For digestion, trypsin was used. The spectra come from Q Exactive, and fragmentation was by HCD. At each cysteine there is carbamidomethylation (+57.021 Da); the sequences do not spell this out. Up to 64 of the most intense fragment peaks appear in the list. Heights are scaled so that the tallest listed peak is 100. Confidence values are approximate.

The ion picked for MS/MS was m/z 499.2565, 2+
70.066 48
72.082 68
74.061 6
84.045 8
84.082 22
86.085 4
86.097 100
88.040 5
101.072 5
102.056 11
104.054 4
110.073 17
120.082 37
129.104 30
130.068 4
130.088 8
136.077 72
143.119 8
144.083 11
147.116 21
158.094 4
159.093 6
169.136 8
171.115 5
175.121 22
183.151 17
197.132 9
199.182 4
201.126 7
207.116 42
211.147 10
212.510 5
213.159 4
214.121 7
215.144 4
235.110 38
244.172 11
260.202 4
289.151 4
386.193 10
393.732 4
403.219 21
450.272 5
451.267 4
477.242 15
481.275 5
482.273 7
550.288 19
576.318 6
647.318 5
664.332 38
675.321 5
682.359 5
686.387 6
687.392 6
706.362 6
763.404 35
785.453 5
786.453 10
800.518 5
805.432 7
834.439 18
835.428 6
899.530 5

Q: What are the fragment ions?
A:
136.077  Y immonium
72.082  V immonium
70.066  P immonium
207.116  a2
664.332  y5
235.110  b2
120.082  F immonium
763.404  y6
175.121  y1
403.219  y3
550.288  y4
834.439  y7
386.193  y3-NH3
143.119  int(AV-CO)
214.121  int(VN)
171.115  int(AV)
675.321  b6-NH3
104.054  M immonium
158.094  y1-NH3

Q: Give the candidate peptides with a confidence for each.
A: YAVNFPMR [0.99]

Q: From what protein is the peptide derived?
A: Histone deacetylase 2 (HDAC2, Q92769), residues 223 to 230.

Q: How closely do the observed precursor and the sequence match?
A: The deviation from the calculated m/z of 499.2498 is +13.3 ppm.